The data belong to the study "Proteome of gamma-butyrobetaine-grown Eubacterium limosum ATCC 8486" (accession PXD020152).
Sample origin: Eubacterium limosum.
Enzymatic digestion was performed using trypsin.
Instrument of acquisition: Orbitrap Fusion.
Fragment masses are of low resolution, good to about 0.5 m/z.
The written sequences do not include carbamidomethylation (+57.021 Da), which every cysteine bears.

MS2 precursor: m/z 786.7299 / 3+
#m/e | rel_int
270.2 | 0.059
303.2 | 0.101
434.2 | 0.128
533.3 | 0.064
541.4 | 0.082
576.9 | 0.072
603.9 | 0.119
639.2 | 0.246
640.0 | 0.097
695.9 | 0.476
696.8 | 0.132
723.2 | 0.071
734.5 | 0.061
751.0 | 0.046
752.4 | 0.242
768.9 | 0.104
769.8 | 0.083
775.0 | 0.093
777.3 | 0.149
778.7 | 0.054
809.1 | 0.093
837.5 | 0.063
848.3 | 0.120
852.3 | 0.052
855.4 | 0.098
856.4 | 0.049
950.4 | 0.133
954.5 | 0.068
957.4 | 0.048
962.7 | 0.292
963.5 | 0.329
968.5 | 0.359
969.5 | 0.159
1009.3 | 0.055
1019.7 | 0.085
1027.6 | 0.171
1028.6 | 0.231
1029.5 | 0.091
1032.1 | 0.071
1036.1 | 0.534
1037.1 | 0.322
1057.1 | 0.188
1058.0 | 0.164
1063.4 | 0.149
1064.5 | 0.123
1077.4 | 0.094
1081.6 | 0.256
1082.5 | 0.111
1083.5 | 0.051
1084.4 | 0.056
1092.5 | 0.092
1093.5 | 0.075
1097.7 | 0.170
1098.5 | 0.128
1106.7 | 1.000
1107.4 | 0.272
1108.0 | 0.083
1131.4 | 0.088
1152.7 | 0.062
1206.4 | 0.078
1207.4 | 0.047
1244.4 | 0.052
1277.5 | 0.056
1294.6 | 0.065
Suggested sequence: SSLPDELLIIAEDNADEVMGVK
How sure: firm, 99%
Lower-ranked matches: n/a
Modifications: none | Elemental formula: C101H168N24O38S | Precursor mass error: +0.3 ppm | Intensity explained: 62% | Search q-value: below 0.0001 | Observed mass: 2357.168 Da | Residues whose order the peaks leave open: P4-L7, D13-N14, D16-E17
Peak assignments:
b3-H2O: 270.2
y3: 303.2
y4: 434.2
y5: 533.3
b10^2+: 541.4
b11^2+: 576.9
y11^2+: 603.9
y12^2+: 639.2
y13^2+: 695.9
y14^2+: 752.4
y7: 777.3
y15^2+: 809.1
b8-H2O: 837.5
y8: 848.3
b8: 855.4
b8 isotope: 856.4
b9-H2O: 950.4
b9: 968.5
b9 isotope: 969.5
b19-H2O^2+: 1019.7
b19^2+: 1028.6
y19^2+: 1036.1
b20^2+: 1057.1
y10: 1077.4
b10: 1081.6
b10 isotope: 1082.5
y20^2+: 1092.5
b21-H2O^2+: 1097.7
b21^2+: 1106.7
b11: 1152.7
y11: 1206.4
y11 isotope: 1207.4
y12: 1277.5